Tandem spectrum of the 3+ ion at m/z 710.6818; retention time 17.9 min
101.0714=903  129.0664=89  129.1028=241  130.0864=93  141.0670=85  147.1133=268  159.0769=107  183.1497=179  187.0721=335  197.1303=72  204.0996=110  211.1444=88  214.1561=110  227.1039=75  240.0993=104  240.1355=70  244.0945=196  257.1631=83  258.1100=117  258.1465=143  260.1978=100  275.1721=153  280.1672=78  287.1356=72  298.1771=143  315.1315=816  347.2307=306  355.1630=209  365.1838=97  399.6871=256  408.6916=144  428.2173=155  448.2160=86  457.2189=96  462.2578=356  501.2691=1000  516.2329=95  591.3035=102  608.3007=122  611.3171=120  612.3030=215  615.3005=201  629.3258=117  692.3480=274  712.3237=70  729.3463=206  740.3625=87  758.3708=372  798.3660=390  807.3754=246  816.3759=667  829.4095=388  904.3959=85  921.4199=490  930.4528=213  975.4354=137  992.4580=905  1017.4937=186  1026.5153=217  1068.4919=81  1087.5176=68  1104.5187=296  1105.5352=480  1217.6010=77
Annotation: y1 at 147.1133 | y2 at 275.1721 | y4 at 501.2691 | y5 at 629.3258 | y6 at 758.3708 | y7 at 829.4095 | y8 at 930.4528 | y9 at 1017.4937 | y10 at 1104.5187 | y11 at 1217.6010 | b2 at 258.1465 | b4 at 516.2329 | b5 at 615.3005 | b6 at 729.3463 | b7 at 816.3759 | b7 2+ at 408.6916 | b8 2+ at 457.2189 | b9 at 1026.5153 | b18 2+ at 992.4580 | y1-H2O at 129.1028 | y1-NH3 at 130.0864 | y2-H2O at 257.1631 | y5-H2O at 611.3171 | y5-NH3 at 612.3030 | y6-H2O at 740.3625 | y13-H2O 2+ at 692.3480 | b2-H2O at 240.1355 | b6-NH3 at 712.3237 | b7-H2O at 798.3660 | b7-H2O 2+ at 399.6871 | b8-H2O 2+ at 448.2160 | int. PL-CO at 183.1497 | int. PL at 211.1444 | int. PE at 227.1039 | int. EQ-H2O at 240.0993 | int. EQ at 258.1100 | int. SPL-H2O at 280.1672 | int. SPL at 298.1771 | int. EQP at 355.1630 | immonium Q at 101.0714
First choice: KEEEVNSPLSSTAEQPEQK
ID confidence: 0.99
Mods: none
Formula: C88H144N24O37
Theoretical neutral mass: 2129.0124 Da
Error: +5.2 ppm
Bond coverage: 15 of 18
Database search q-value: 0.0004
Specificity: one end was not made by the enzyme
Order taken from the database: K1-E2, P16-E17

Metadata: Sampled organism(s): Saccharomyces cerevisiae. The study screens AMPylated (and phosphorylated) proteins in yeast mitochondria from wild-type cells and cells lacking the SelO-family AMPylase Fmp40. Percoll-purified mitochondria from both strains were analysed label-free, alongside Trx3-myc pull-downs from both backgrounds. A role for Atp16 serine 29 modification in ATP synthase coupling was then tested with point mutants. Protein cleavage by trypsin. The fragmentation method was HCD.